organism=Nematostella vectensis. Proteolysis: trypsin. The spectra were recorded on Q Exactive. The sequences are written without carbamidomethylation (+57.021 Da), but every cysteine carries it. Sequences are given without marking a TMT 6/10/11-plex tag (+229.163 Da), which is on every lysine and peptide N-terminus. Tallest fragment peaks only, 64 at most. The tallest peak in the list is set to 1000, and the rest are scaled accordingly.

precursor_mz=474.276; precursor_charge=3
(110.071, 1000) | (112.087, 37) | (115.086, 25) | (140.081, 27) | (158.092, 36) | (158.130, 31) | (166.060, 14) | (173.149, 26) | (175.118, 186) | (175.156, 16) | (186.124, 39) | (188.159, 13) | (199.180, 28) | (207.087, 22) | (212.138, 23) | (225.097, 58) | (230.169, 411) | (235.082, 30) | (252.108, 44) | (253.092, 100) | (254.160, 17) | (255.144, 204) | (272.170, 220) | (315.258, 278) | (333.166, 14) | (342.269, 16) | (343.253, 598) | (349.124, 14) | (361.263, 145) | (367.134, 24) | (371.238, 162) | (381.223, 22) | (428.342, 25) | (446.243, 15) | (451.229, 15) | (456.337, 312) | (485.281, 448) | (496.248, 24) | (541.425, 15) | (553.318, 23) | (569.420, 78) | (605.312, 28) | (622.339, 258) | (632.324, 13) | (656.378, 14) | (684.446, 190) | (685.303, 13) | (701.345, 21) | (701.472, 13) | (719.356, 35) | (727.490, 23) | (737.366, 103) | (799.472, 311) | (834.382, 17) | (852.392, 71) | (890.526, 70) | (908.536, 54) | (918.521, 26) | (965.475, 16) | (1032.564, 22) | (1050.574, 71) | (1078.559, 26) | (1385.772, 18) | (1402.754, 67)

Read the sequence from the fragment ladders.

Neutral precursor mass: 1419.806 Da, from m/z 474.276 at charge 3+.

The y ions, taken from the C-terminus, build up from water plus a proton (19.018):
y1 175.118: +156.100 = R
y2 272.170: +97.052 = P
y3 371.238: +99.068 = V
y4 485.281: +114.043 = N
y5 622.339: +137.058 = H
y6 737.366: +115.027 = D
y7 852.392: +115.026 = D
y8 965.475: +113.083 = L/I
y9 1078.559: +113.084 = L/I
Step from the last y ion to MH+: 342.25 = L/I with the terminal +229.16

Reading the b ions from the N-terminus, with a proton (1.007) as the start:
b1 343.253: +342.246 = L/I with the terminal +229.16
b2 456.337: +113.084 = L/I
b3 569.420: +113.083 = L/I
b4 684.446: +115.026 = D
b5 799.472: +115.026 = D
b7 1050.574: +251.102 = a gap, perhaps H + N
From the last b ion to the whole peptide (MH+ - H2O): 352.23 = an unread stretch

ILIDDHNVPR matches; calculated mass 1419.804 Da. Note that the steps do not separate L from I.

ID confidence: near certain
Labelled peaks: {"110.071": "imm(H)", "343.253": "b1", "485.281": "y4", "230.169": "cleaved tag", "456.337": "b2", "799.472": "b5", "315.258": "a1", "622.339": "y5", "272.170": "y2", "255.144": "y2-NH3", "684.446": "b4", "175.118": "y1", "371.238": "y3", "737.366": "y6", "253.092": "internal-DH", "569.420": "b3", "1050.574": "b7", "852.392": "y7", "225.097": "internal-DH-CO", "252.108": "internal-HN", "186.124": "y3++", "112.087": "imm(R-NH3)", "158.092": "y1-NH3", "719.356": "y6-H2O", "605.312": "y5-NH3", "1078.559": "y9", "918.521": "b6-H2O", "428.342": "a2", "367.134": "internal-DHN", "1032.564": "b7-H2O", "834.382": "y7-H2O", "254.160": "y2-H2O", "965.475": "y8", "541.425": "a3"}